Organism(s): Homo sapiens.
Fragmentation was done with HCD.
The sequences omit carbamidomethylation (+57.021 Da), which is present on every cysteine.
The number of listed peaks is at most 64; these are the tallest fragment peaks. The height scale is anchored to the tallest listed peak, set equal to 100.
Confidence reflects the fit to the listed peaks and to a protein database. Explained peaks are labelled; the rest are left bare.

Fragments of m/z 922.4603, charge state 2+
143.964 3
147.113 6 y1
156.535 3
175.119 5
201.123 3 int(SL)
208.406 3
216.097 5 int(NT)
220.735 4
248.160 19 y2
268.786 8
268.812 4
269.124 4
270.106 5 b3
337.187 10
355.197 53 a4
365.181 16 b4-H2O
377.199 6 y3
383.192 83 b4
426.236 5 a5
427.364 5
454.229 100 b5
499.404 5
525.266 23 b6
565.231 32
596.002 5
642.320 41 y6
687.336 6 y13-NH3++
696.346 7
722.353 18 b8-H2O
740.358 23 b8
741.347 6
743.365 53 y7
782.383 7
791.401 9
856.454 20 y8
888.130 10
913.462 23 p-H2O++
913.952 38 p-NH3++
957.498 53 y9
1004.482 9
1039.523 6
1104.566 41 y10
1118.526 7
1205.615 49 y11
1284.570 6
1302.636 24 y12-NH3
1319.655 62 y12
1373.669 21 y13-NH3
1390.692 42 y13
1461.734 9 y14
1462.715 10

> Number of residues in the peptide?
Length: 18 residues.

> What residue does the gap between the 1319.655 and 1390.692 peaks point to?
The gap amounts to 71.037; the matching residue is alanine (A) at residue mass 71.037.

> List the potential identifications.
#1 [Gln->pyro-Glu]-QASLAANTFTITGHAETK | 0.99

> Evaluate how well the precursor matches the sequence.
Theoretical m/z 922.4629; mass error -2.8 ppm.

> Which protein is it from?
Transcription factor BTF3 (BTF3, P20290), residues 124 to 141.

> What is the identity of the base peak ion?
The signal at m/z 454.229 corresponds to b5, namely the first 5 residues (QASLA), charge 1+.

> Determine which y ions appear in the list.
y1, y2, y3, y6, y7, y8, y9, y10, y11, y12, y13 and y14.